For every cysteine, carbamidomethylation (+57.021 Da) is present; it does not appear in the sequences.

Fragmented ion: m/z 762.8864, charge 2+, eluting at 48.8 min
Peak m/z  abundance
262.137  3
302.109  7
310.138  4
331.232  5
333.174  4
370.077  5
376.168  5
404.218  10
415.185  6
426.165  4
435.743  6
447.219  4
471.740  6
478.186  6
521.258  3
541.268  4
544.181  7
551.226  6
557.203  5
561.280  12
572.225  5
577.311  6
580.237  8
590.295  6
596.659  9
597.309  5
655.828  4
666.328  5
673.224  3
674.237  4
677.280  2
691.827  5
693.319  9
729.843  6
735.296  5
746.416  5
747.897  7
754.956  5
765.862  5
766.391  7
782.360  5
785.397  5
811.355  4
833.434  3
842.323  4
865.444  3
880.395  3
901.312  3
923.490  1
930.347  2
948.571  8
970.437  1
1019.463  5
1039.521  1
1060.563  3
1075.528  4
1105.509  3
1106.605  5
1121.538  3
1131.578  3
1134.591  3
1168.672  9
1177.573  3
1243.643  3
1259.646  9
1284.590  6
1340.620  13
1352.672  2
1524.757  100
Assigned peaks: 262.14 -> y(2), 333.17 -> y(3), 404.22 -> y(4), 1060.56 -> y(10), 1131.58 -> y(11), 1259.65 -> y(12), 580.24 -> b(5), 693.32 -> b(6), 447.22 -> b(8)++, 1121.54 -> b(10), 561.28 -> b(10)++, 376.17 -> b(3)-H2O, 1524.76 -> prec
Rank 1: HQQADLSLVEAADK - confident
Mods: none
Elemental formula: C64H105N19O24
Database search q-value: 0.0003
Protein match: Uncharacterized protein YibL (yibL, P0ADL0)
Position in protein: 21-34
Residues whose order the peaks leave open: H1-Q2, S7-L8, V9-E10, D13-K14

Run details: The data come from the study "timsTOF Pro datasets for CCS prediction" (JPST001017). The sample originates from Escherichia coli. Conditions of this sample: run type: fraction series; extract: tryptic digest, SCX StageTip fractionation; fraction: SCX fraction 1. The proteins had been digested by trypsin. The peptides were measured on timsTOF Pro.